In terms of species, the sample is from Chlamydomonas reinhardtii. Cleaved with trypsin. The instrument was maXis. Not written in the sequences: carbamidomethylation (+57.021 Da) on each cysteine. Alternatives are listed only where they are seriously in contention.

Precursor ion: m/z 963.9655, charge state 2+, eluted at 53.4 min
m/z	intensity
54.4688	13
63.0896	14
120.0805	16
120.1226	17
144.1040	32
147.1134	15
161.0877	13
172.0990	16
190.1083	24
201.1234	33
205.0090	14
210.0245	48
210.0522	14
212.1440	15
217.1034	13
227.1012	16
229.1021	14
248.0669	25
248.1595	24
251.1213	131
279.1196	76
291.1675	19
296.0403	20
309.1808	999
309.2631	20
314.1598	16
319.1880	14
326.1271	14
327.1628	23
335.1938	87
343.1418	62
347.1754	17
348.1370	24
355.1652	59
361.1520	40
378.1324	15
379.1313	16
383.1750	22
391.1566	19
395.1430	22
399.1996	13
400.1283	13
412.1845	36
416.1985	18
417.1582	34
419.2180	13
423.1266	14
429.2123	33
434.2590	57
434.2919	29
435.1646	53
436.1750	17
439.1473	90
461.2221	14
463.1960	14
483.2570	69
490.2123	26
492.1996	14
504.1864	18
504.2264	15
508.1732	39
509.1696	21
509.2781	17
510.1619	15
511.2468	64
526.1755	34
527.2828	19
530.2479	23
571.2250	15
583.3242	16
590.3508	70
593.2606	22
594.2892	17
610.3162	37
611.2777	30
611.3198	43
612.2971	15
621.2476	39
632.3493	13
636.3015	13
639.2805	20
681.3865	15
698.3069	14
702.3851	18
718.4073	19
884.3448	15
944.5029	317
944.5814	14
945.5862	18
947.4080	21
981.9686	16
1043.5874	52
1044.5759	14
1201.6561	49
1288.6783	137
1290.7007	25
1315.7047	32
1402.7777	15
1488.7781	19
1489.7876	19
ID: MFCSISGTVPEQGVVSTK (almost certain)
Modifications: only the fixed ones; Formula: C82H135N21O28S2; Theoretical neutral mass: 1925.9227 Da; Precursor mass error: -3.2 ppm; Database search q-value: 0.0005; Species: Chlamydomonas reinhardtii; Observed mass: 1925.916 Da; Order not shown by the fragments: M1-F2, G7-T8, P10-E11, G13-V14
Marked peaks:
147.11 → y1
248.16 → y2
335.19 → y3
434.26 → y4
590.35 → y6
718.41 → y7
944.50 → y9
1043.59 → y10
1201.66 → y12
1288.68 → y13
1488.78 → y15
279.12 → b2
439.15 → b3
526.18 → b4
508.17 → b4-H2O
621.25 → b5-H2O
251.12 → a2
343.14 → int(CSI-H2O)
361.15 → int(CSI)
412.18 → int(PEQG)
610.32 → int(PEQGVV)
120.08 → immonium F
1489.79 → y15 isotope